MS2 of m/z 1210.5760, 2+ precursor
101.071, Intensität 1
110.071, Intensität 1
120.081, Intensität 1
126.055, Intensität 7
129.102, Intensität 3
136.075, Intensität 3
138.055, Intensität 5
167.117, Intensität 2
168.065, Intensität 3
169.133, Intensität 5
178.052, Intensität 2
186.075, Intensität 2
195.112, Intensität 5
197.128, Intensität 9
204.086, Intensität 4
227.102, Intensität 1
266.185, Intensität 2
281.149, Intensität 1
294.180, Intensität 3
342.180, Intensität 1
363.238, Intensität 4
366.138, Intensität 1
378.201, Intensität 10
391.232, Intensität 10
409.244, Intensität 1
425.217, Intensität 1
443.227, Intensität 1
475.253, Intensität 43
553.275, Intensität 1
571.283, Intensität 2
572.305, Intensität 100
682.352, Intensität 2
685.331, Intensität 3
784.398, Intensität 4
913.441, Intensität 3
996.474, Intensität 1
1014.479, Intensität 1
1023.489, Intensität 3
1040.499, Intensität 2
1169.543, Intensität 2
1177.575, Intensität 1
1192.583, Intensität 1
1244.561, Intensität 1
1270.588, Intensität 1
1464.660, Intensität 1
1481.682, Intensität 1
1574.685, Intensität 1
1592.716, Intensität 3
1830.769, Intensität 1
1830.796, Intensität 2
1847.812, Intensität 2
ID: QQPPFTQNVETTEGYQPPPVY
P(correct): 0.90
Close rivals: none found
Molecular formula: C110H158N26O36; Precursor mass error: +1.8 ppm; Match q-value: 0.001; Organism: Mus musculus
Peak identities:
- a1, 101.071
- Imm-F, 120.081
- Imm-Y, 136.075
- PP-CO internal, 167.117
- PV-CO internal, 169.133
- PP internal, 195.112
- PV internal, 197.128
- y2, 281.149
- PPV internal, 294.180
- PPF internal, 342.180
- y3, 378.201
- PPPV internal, 391.232
- PPFT internal, 443.227
- y4, 475.253
- PPFTQ internal, 571.283
- y5, 572.305
- PPFTQN internal, 685.331
- b9-NH3, 1023.489
- b9, 1040.499
- b10, 1169.543
- b11, 1270.588
- b16-H2O, 1830.796

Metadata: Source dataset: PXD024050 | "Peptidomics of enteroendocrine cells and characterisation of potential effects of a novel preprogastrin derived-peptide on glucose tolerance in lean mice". Species of origin: Mus musculus. Peptidomics of mouse enteroendocrine cells (FACS-purified NeuroD1/YFP-positive cells), gastrointestinal tissue and primary intestinal culture supernatants to identify novel gut-derived peptides. Designs include regional comparison along the gut, basal versus forskolin/IBMX/glucose-stimulated secretion, and lean versus high fat diet-fed mice. Selected candidate peptides were then tested in vivo for effects on glucose tolerance. No protease was used to prepare these peptides. Source instrument: Q Exactive.